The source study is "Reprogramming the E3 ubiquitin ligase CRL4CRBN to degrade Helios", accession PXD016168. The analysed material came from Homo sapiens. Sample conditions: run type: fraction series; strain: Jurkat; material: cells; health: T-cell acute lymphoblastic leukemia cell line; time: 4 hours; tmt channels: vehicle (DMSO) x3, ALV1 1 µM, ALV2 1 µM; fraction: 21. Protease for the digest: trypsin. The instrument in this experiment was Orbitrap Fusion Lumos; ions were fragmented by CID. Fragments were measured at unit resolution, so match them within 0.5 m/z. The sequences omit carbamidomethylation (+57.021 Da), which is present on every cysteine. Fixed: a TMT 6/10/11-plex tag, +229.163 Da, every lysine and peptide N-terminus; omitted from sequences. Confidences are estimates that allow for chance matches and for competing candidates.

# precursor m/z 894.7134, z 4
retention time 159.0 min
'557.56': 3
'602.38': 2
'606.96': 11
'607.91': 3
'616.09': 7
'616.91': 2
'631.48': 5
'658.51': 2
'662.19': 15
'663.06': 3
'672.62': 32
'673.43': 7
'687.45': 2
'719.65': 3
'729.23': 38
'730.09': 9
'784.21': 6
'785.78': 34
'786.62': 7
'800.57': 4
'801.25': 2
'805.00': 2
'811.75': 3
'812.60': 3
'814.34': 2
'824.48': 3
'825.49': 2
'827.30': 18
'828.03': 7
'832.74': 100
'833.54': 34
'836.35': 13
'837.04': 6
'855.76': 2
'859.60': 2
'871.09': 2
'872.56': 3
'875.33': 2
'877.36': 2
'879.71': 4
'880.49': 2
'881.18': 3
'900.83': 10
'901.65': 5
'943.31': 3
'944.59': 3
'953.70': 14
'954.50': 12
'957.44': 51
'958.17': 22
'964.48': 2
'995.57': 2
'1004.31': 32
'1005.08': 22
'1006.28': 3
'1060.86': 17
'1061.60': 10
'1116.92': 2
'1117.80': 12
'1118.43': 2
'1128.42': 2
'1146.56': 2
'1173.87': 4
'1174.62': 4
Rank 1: EQSLHYGSVLLITELPEDGCTEEDVRK (99%)
Modified residues: only the fixed ones | Chemical formula: C149[13C]8H253N37[15N]2O53S | Calculated mass: 3574.8231 Da | Matched intensity: 56% | Backbone bonds with an ion: 10 of 26 | Source protein: Zinc finger protein 638 (ZNF638, Q14966) | Location: 669-695 | Precursor neutral mass: 3574.824 Da
Peak labels: y3 = 631.48, y9++ = 662.19, b10++ = 672.62, b4 = 687.45, b11++ = 729.23, b12++ = 785.78, b5 = 824.48, y12++ = 832.74, b13++ = 836.35, b14++ = 900.83, y14++ = 953.70, b15++ = 957.44, y15++ or y6 = 1004.31, y16++ = 1060.86